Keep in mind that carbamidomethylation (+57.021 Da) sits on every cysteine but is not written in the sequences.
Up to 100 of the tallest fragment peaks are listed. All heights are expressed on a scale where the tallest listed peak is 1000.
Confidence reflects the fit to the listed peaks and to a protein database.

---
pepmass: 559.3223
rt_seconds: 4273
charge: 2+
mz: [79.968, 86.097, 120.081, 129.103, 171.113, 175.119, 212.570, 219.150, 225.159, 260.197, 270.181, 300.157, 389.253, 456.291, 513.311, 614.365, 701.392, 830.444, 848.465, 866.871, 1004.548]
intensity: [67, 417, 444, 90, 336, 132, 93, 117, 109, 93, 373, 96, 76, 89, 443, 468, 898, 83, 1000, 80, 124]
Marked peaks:
ion	m/z
y_1 +R	175.119
y_4 +PAI	456.291
y_5 +G	513.311
y_6 +T	614.365
y_7 +S	701.392
y_8 +F	848.465
y_10 +GV	1004.548
b_2 +LG	171.113
b_3 +V	270.181
b_9	830.444
immonium L/I	86.097
immonium F	120.081
First choice: LGVFSTGPAIR
ID confidence: 99%
Formula: C51H84N14O14
Theoretical neutral mass: 1116.6291 Da
Mass error: +0.8 ppm
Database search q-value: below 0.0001
Stretches of unproven order: P8-A9

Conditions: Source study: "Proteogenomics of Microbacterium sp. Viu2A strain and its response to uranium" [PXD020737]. The sample analysed here came from Microbacterium sp. Shotgun proteomics of the bacterium Microbacterium sp. Viu2A exposed to 10 µM uranyl nitrate versus an unexposed control. Cells were sampled 30 min, 4 h and 24 h after exposure, and proteins were identified against a database derived from the strain's complete genome. The sample: strain: Viu2A. The protease here was trypsin. Measurements were performed with Q Exactive HF as the instrument.